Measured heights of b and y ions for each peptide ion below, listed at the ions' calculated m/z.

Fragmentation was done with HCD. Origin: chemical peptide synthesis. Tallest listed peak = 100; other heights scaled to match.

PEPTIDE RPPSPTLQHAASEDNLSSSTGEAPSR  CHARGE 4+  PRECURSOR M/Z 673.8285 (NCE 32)
175.119, 3% = y1
359.204, 13% = y3
430.241, 21% = y4
438.246, 3% = b4
439.248, 2% = b8^2+
507.778, 8% = b9^2+
543.296, 13% = b10^2+
559.283, 10% = y5
572.288, 3% = b16^3+
578.815, 16% = b11^2+
601.299, 4% = b17^3+
616.305, 43% = y6
622.331, 8% = b12^2+
636.346, 2% = b6
660.805, 2% = y13^2+
686.852, 8% = b13^2+
717.353, 20% = y7
744.365, 38% = b14^2+
749.430, 3% = b7
801.387, 100% = b15^2+
804.385, 15% = y8
857.929, 19% = b16^2+
877.489, 8% = b8
891.417, 22% = y9
901.445, 4% = b17^2+
944.961, 1% = b18^2+
978.449, 16% = y10
1014.548, 3% = b9
1085.585, 3% = b10
1156.622, 2% = b11

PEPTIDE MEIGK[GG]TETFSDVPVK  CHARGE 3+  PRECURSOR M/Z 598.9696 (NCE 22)
147.113, 4% = y1
261.090, 59% = b2
337.171, 1% = b5^2+
343.234, 17% = y3
374.174, 8% = b3
396.219, 7% = y7^2+
442.302, 7% = y4
446.742, 4% = y8^2+
452.216, 6% = b7^2+
502.740, 6% = b8^2+
557.329, 8% = y5
561.787, 2% = y10^2+
576.274, 5% = b9^2+
619.790, 1% = b10^2+
644.361, 33% = y6
673.334, 6% = b5
677.303, 4% = b11^2+
682.856, 6% = y11^2+
711.367, 39% = y12^2+
726.837, 2% = b12^2+
767.909, 100% = y13^2+
774.381, 4% = b6
791.430, 25% = y7
824.898, 2% = b14^2+
832.430, 26% = y14^2+
892.477, 22% = y8
903.424, 5% = b7
1004.472, 4% = b8
1021.520, 5% = y9
1122.568, 6% = y10

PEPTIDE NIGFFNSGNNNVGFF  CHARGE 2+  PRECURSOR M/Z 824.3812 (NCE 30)
166.086, 96% = y1
228.134, 100% = b2
285.156, 52% = b3
313.155, 83% = y2
370.176, 14% = y3
432.224, 28% = b4
469.245, 8% = y4
579.293, 13% = b5
693.336, 8% = b6
780.367, 8% = b7
837.389, 8% = b8
951.432, 11% = b9
1179.518, 25% = b11
1278.586, 9% = b12
1335.608, 12% = b13

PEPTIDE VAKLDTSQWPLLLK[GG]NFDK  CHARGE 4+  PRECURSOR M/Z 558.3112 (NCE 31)
147.113, 19% = y1
171.113, 12% = b2
262.140, 8% = y2
299.208, 4% = b3
358.203, 4% = b7^2+
401.236, 5% = y9^3+
409.208, 6% = y3
422.232, 6% = b8^2+
439.740, 7% = y6^2+
496.282, 11% = y7^2+
515.272, 13% = b9^2+
523.251, 24% = y4
527.319, 5% = b5
563.798, 8% = b10^2+
601.351, 100% = y9^2+
620.340, 4% = b11^2+
628.366, 15% = b6
687.377, 4% = y16^3+
694.390, 45% = y10^2+
695.377, 8% = b17^3+
715.398, 15% = b7
765.389, 38% = y5
843.457, 43% = b8
878.473, 46% = y6
991.557, 40% = y7
1029.536, 8% = b9
1104.641, 15% = y8
1201.694, 14% = y9

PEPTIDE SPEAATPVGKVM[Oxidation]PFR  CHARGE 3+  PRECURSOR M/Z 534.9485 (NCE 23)
185.092, 35% = b2
314.135, 30% = b3
385.172, 25% = b4
419.240, 5% = y3
425.734, 10% = y7^2+
456.209, 20% = b5
523.794, 100% = y9^2+
557.257, 15% = b6
574.318, 65% = y10^2+
609.837, 80% = y11^2+
645.355, 95% = y12^2+
665.344, 10% = y5
709.877, 100% = y13^2+
850.460, 5% = y7
1046.582, 5% = y9